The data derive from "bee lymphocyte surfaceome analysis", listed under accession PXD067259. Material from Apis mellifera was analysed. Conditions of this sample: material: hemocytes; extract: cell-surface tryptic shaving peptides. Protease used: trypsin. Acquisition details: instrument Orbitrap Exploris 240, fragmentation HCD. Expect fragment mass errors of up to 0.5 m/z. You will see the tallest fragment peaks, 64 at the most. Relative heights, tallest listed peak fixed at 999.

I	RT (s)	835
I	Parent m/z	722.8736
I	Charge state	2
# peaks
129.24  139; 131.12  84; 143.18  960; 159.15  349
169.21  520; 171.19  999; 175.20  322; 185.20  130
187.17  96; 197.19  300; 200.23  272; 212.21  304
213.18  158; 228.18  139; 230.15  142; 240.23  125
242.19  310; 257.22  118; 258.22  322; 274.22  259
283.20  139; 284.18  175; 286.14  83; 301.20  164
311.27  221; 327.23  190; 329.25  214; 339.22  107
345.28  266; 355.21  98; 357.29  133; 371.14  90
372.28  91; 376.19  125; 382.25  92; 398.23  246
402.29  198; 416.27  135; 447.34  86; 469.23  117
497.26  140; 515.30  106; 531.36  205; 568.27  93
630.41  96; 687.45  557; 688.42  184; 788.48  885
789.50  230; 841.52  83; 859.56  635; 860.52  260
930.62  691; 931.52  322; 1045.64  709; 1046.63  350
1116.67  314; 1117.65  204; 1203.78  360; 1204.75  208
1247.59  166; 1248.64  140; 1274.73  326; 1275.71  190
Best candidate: AVASADAATGVEQVR
ID confidence: secure, 99%
Modifications: none; Elemental formula: C59H101N19O23; Calculated monoisotopic mass: 1443.7318 Da; Precursor mass error: +0.6 ppm; Share of listed intensity explained: 67%; Backbone bonds with an ion: 13 of 14; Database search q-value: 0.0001; Source protein: Acyl-coenzyme A oxidase (LOC552757, A0A7M7MUI6); Residues: 395-409; Protein's organism: Apis mellifera
Annotated peaks:
175.20 y1
274.22 y2
402.29 y3
531.36 y4
630.41 y5
687.45 y6
788.48 y7
859.56 y8
930.62 y9
1045.64 y10
1116.67 y11
1203.78 y12
1274.73 y13
171.19 b2
242.19 b3
329.25 b4
515.30 b6
257.22 y2-NH3
841.52 y8-H2O
311.27 b4-H2O
382.25 b5-H2O
497.26 b6-H2O
568.27 b7-H2O
143.18 a2
301.20 a4
372.28 a5
688.42 y6 M+1
789.50 y7 M+1
860.52 y8 M+1
931.52 y9 M+1
1046.63 y10 M+1
1117.65 y11 M+1
1204.75 y12 M+1
1275.71 y13 M+1